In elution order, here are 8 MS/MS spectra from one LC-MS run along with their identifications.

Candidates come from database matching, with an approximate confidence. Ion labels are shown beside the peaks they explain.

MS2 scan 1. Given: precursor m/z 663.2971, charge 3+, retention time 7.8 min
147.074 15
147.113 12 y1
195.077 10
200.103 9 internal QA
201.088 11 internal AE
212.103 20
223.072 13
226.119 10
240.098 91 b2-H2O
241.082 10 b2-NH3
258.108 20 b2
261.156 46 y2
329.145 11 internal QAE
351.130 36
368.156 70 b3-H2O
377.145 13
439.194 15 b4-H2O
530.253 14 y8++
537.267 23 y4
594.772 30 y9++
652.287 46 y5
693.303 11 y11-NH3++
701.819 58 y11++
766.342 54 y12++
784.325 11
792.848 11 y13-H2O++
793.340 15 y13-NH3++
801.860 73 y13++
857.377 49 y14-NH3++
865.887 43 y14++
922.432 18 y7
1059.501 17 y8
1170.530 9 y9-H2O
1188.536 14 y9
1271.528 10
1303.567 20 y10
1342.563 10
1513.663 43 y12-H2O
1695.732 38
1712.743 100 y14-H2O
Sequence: EQQAEVDEHNRDFENK
Probability correct: 99%
PTMs: none; Calculated monoisotopic mass: 1986.8668 Da; Intensity explained: 84%; Cleavages seen: 12 of 15; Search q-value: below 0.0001; Taxon: Sordaria macrospora; Measured neutral mass: 1986.869 Da

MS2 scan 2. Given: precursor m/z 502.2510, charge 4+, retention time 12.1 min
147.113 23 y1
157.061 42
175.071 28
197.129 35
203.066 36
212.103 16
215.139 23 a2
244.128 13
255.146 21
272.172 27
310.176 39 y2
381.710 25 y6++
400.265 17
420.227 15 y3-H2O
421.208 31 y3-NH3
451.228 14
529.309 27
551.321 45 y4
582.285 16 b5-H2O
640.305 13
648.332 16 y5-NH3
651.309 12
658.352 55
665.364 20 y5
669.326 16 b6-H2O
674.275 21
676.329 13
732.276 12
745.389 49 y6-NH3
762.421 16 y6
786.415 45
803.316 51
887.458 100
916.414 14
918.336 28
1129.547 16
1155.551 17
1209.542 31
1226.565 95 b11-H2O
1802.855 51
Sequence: ELDKNSEEKGNPNLQYK
Probability correct: 90%
PTMs: none; Calculated monoisotopic mass: 2004.9752 Da; Intensity explained: 36%; Cleavages seen: 5 of 16; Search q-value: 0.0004; Taxon: Sordaria macrospora; Measured neutral mass: 2004.975 Da
Looks chimeric with: SDADRDTDEITQEEKPR, charge 4, m/z 501.98; its peaks: b2 at 203.066; y2 at 272.172; y3 at 400.265; y4 at 529.309; y5 at 658.352; y6 at 786.415; y7 at 887.458; y15 at 1802.855

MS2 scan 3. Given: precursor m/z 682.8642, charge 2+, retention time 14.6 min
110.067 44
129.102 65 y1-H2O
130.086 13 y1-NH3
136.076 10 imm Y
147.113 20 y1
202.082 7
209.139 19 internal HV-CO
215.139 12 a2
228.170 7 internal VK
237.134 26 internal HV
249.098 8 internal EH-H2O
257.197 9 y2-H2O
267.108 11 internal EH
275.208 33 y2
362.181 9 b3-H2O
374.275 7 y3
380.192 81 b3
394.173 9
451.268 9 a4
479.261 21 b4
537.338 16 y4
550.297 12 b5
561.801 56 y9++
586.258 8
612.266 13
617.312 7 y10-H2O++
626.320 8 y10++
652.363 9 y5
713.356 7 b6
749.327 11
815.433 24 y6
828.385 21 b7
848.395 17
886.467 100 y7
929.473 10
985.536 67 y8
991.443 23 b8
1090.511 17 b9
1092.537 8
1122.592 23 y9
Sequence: IEHVAYDYVKK
Probability correct: 99%
PTMs: none; Calculated monoisotopic mass: 1363.7136 Da; Intensity explained: 86%; Cleavages seen: 10 of 10; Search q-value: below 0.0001; Taxon: Sordaria macrospora; Measured neutral mass: 1363.714 Da

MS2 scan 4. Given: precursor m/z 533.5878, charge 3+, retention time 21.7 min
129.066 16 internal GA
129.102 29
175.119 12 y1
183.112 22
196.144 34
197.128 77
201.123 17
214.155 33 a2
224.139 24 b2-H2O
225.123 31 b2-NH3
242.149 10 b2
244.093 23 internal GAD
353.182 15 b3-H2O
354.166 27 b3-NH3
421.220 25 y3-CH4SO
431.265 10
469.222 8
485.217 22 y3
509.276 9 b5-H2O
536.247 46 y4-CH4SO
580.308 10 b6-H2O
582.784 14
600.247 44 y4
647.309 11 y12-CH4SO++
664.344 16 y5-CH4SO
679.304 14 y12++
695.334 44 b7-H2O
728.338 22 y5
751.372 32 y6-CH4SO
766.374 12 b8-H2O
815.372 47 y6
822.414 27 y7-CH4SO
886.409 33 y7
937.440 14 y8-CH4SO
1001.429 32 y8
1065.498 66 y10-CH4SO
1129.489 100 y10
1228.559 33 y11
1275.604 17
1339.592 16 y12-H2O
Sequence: QLEVGADASKDYM(ox)R
Probability correct: 99%
PTMs: oxidation on M13; Calculated monoisotopic mass: 1597.7406 Da; Intensity explained: 79%; Cleavages seen: 10 of 13; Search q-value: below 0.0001; Taxon: Sordaria macrospora; Measured neutral mass: 1597.742 Da

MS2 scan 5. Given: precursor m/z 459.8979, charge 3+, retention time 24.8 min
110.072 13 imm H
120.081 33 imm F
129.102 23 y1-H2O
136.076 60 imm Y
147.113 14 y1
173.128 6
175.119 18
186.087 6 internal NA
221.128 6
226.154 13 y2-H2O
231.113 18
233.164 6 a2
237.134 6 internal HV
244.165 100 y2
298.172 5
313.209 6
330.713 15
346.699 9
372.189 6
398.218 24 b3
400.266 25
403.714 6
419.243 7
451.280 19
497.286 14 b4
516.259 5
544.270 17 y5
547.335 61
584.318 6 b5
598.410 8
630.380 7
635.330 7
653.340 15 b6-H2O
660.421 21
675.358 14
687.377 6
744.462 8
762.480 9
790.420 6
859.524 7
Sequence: FIHVSSYNADPK
Probability correct: 99%
PTMs: none; Calculated monoisotopic mass: 1376.6725 Da; Intensity explained: 53%; Cleavages seen: 6 of 11; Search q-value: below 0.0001; Taxon: Sordaria macrospora; Measured neutral mass: 1376.672 Da

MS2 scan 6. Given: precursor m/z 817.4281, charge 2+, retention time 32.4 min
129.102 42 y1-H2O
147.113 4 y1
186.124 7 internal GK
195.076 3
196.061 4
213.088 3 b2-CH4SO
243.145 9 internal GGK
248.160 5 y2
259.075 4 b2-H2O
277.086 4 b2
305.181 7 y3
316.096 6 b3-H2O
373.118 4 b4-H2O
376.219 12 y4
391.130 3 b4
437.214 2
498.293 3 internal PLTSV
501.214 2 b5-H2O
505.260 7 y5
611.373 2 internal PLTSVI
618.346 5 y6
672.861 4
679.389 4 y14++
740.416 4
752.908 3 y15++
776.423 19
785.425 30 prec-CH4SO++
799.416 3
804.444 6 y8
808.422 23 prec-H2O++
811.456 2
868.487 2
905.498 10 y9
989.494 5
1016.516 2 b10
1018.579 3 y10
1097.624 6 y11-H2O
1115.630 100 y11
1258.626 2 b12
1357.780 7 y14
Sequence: EM(ox)GGKPLTSVIEAGTK
Probability correct: 99%
PTMs: oxidation on M2; Calculated monoisotopic mass: 1632.8393 Da; Intensity explained: 87%; Cleavages seen: 13 of 15; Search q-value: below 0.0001; Taxon: Sordaria macrospora; Measured neutral mass: 1632.842 Da

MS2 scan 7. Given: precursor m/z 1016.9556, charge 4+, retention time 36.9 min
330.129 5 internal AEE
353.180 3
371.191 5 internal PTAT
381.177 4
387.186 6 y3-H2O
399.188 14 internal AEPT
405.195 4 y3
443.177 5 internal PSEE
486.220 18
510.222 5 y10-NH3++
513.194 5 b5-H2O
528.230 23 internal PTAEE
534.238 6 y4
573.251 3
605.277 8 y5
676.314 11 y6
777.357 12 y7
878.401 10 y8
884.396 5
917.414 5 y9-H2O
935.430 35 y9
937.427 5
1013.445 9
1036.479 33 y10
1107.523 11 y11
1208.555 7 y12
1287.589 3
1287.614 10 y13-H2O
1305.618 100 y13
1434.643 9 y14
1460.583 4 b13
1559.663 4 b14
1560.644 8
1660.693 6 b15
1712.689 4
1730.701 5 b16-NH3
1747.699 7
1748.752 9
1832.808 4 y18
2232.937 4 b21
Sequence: ESANETEEKPSEEVTSPTSAEPTAEEPTATGTTAAEEEK
Probability correct: 90%
PTMs: none; Calculated monoisotopic mass: 4063.7877 Da; Intensity explained: 82%; Cleavages seen: 16 of 38; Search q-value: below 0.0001; Taxon: Sordaria macrospora; Measured neutral mass: 4063.793 Da

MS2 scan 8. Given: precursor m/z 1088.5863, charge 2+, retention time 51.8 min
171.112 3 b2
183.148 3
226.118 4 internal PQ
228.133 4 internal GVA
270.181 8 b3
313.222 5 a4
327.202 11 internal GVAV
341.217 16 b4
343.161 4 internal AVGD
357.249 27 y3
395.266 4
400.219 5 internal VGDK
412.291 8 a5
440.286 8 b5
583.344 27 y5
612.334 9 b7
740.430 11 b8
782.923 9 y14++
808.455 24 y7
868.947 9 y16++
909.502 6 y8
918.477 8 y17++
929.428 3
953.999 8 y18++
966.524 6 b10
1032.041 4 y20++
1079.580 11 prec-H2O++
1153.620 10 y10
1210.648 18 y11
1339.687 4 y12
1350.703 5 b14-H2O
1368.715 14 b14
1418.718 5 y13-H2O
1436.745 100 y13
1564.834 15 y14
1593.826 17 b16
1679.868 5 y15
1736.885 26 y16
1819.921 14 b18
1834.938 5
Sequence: IGVAVGDKPEGPFTPQPEPIK
Probability correct: 99%
PTMs: none; Calculated monoisotopic mass: 2175.1576 Da; Intensity explained: 97%; Cleavages seen: 15 of 20; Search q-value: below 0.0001; Taxon: Sordaria macrospora; Measured neutral mass: 2175.158 Da

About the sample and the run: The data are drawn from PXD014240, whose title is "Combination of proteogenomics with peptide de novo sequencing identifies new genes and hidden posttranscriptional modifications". The sample was sourced from Sordaria macrospora. Sample conditions: strain: R19027 (wild type); genotype: wild type; genome: PRJNA391581; material: mycelium; time: 7 days; medium: BMM liquid medium; method: trypsin digestion, pH 8. Proteolysis was carried out with trypsin.